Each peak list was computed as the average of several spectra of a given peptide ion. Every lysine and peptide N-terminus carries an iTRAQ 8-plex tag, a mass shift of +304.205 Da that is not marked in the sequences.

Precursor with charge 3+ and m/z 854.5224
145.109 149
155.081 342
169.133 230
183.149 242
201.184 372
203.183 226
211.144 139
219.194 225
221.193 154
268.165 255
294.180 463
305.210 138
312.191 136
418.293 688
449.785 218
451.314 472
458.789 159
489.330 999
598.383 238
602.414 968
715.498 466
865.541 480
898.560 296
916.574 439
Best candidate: LAILNSPLTVSSPVPGLFK
Certainty: strong
Mods: only the fixed ones; Molecular formula: C106[13C]14H201N27[15N]2O31; Calculated monoisotopic mass: 2560.5454 Da; Cleavages seen: 8 of 18
Fragment matches: 451.314: y1, 598.383: y2, 865.541: y5, 418.293: b1, 489.330: b2, 602.414: b3, 715.498: b4, 916.574: b6, 898.560: b6-H2O, 155.081: int PG, 183.149: int PL-CO, 211.144: int PL, 268.165: int PGL, 294.180: int PVP, 312.191: int PLT, 305.210: whole tag

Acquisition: The specimen is from Arabidopsis thaliana. The method of fragmentation was HCD.